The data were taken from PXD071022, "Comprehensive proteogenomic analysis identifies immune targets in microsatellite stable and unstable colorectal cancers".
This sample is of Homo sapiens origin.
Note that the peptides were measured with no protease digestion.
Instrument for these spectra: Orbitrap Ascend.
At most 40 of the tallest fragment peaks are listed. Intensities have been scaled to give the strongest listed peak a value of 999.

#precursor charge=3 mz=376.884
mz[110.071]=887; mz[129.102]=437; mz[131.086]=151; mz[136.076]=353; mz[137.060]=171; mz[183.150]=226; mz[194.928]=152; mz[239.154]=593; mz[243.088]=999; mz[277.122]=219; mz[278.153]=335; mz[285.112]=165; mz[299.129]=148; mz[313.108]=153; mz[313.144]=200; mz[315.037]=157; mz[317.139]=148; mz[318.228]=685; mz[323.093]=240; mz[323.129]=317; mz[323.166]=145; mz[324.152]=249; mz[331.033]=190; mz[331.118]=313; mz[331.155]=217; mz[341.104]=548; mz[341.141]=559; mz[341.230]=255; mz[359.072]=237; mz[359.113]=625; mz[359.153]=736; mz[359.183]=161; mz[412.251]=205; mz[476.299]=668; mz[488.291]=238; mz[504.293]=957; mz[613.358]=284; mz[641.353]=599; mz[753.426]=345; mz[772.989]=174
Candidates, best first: {"RLAYHPLKM": "98%"}
PTMs: none
Calculated mass: 1127.6274 Da
Share of listed intensity explained: 32%
Cleavages seen: 4 of 8
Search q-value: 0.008
Protein: Protein Niban 2 (NIBAN2, Q96TA1)
Location: 394-402
Protein's organism: Homo sapiens
Neutral mass: 1127.630 Da
Peak identities: y2 at 278.153, y4 at 488.291, b3 at 341.230, b4 at 504.293, b5 at 641.353, a4 at 476.299, a5 at 613.358, Imm-H at 110.071, Imm-Y at 136.076